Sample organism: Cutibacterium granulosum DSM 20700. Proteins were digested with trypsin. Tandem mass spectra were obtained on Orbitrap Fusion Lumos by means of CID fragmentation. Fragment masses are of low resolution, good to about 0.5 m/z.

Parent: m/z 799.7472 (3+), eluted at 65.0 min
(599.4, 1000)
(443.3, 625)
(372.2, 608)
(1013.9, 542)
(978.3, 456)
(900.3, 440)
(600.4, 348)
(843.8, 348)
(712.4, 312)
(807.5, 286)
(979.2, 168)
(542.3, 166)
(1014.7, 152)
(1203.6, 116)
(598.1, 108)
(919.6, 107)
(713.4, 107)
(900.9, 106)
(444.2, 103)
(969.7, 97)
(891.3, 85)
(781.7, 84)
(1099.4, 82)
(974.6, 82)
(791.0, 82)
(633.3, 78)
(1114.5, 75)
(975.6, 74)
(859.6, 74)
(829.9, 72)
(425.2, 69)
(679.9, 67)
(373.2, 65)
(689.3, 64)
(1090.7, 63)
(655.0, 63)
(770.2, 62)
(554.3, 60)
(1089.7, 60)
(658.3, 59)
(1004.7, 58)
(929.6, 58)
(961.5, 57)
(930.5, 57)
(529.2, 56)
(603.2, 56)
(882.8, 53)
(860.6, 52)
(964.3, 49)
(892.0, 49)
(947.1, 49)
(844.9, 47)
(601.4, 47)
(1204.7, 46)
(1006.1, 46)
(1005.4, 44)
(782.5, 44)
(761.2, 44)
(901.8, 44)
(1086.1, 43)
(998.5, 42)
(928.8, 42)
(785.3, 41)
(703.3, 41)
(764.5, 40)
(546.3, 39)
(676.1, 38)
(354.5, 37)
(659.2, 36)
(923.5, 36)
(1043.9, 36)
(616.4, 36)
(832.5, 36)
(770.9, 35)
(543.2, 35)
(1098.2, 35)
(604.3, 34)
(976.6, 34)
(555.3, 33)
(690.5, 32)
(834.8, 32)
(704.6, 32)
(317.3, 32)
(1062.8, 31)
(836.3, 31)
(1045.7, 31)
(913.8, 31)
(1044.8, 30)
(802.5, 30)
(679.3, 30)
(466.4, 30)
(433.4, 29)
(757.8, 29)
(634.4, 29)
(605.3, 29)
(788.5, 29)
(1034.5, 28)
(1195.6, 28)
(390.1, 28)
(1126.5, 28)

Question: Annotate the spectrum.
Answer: y4 at 372.2; y5 +A at 443.3; y6 +V at 542.3; y7 +G at 599.4; y8 +L at 712.4; y9 +F at 859.6; y10 +D at 974.6; y12 +ND at 1203.6; y20^2 at 1099.4; b5 at 633.3; b10^2 at 598.1; b14^2 at 843.8; b15^2 +L at 900.3; b17^2 +GV at 978.3; b18^2 +A at 1013.9; b5-NH3 at 616.4; b16-H2O^2 at 919.6; y4 M+1 at 373.2; y5 M+1 at 444.2; y6 M+1 at 543.2; y7 M+1 at 600.4; b5 M+1 at 634.4; y8 M+1 at 713.4; y9 M+1 at 860.6; y12 M+1 at 1204.7

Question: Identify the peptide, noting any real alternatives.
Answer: SLYLRPVM[Oxidation]FANDDFLGVAPAGK
Assignment confidence: firm, 99%

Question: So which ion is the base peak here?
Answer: Ion y7 is the peak at m/z 599.4: the last 7 residues (GVAPAGK), charge 1+.

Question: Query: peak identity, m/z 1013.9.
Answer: It is b18^2 at m/z 1013.9: the first 18 residues (SLYLRPVMFANDDFLGVA), charge 2+.